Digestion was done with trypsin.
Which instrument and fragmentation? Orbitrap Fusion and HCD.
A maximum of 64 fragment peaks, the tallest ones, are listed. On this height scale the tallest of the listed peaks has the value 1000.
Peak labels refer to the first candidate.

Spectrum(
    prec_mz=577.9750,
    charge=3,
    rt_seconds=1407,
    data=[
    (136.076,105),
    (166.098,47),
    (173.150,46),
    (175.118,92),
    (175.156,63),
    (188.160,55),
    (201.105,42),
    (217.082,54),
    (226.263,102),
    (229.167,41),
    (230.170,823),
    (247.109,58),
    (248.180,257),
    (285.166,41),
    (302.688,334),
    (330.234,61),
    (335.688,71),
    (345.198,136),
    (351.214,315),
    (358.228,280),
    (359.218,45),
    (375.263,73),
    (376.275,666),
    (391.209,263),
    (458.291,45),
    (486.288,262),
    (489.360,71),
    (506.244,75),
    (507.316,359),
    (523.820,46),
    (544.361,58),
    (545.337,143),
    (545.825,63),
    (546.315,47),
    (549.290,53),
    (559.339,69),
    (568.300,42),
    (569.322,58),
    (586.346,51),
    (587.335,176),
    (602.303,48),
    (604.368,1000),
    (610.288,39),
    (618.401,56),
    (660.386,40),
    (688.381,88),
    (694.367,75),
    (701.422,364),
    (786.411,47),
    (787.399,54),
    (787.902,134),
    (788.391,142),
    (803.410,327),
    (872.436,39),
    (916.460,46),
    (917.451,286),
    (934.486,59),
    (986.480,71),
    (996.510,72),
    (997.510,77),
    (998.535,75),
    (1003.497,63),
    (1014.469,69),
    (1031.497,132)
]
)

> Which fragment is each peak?
int(TD) (217.082) | tag ion (230.170) | y3++ (302.688) | a1+ (330.234) | y4++ (351.214) | b1+ (358.228) | y1+ (376.275) | a2+ (458.291) | b2+ (486.288) | y2+ (507.316) | a3+ (559.339) | b3-H2O+ (569.322) | b3+ (587.335) | y3+ (604.368) | a4+ (660.386) | b4+ (688.381) | y4+ (701.422) | b5+ (803.410) | b6+ (917.451) | a7+ (1003.497) | b7-NH3+ (1014.469) | b7+ (1031.497)

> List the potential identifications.
(tmt)-QQTTDNNPPMK(tmt)
Conf.: firm, 99%
Alternatives: none in contention

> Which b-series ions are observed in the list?
b1, b2, b3, b4, b5, b6 and b7.

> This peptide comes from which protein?
E3 ubiquitin-protein transferase RMND5A (RMND5A, Q9H871), residues 341 to 351.